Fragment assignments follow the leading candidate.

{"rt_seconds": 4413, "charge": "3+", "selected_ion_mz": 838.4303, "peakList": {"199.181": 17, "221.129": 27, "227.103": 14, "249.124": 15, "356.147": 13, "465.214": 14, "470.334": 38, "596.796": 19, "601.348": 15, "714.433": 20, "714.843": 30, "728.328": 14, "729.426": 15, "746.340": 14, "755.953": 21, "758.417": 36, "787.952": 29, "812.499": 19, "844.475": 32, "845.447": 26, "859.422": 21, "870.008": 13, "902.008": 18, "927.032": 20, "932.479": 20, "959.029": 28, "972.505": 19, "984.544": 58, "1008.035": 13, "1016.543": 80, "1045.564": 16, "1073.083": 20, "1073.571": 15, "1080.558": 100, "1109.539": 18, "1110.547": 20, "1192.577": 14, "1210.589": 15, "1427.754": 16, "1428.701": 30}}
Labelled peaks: 470.334 y4 | 729.426 y7 +GSD | 1428.701 y13 | 714.843 y13²⁺ | 746.340 b6 | 859.422 b7 +I | 972.505 b8 +L | 728.328 b6-H2O
Assignment: [Carbamyl]-EELSMLILLPEETQDGSDPLLK 0.30

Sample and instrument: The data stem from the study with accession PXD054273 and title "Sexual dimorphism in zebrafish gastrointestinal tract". This sample is of Danio rerio origin. Recorded for this sample: material: gastrointestinal tract. Digestion enzyme: trypsin. MS instrument: Q Exactive HF | fragmentation: HCD.